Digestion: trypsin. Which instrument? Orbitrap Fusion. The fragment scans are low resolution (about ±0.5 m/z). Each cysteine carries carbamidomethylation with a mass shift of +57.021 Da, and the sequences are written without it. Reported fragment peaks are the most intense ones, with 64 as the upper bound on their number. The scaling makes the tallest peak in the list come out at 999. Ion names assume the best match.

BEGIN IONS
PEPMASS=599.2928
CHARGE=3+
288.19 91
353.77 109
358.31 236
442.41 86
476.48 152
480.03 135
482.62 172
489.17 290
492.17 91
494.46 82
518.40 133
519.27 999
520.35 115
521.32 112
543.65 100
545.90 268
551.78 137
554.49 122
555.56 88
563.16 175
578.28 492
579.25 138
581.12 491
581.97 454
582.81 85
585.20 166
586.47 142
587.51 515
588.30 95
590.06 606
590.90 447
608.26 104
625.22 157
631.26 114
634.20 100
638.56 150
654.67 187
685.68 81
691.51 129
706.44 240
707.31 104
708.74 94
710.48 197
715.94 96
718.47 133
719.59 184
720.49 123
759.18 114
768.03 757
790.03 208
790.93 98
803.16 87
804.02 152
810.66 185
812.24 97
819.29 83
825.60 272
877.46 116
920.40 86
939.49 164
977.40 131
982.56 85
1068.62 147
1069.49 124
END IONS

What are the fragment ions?
- 358.31: y4
- 578.28: y6
- 706.44: y7
- 563.16: b5
- 634.20: b6
- 920.40: b9
- 545.90: b11++
- 638.56: b13++
- 825.60: b17++
- 489.17: b10++ or y10++
- 819.29: b8 or y8
- 977.40: b10 or y10
- 579.25: y6 isotope
- 707.31: y7 isotope

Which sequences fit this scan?
1. TAENFANATGLQGYPGGK, probability 99%

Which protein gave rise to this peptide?
Chlorophyll a-b binding protein, chloroplastic (KP509_08G051300, A0A8T2UAF0), residues 189 to 206.

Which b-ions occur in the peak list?
b5, b6, b9, b11, b13 and b17.

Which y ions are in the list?
y4, y6 and y7.

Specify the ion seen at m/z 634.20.
m/z 634.20 is identified as b6, representing the first 6 residues (TAENFA), charge 1+.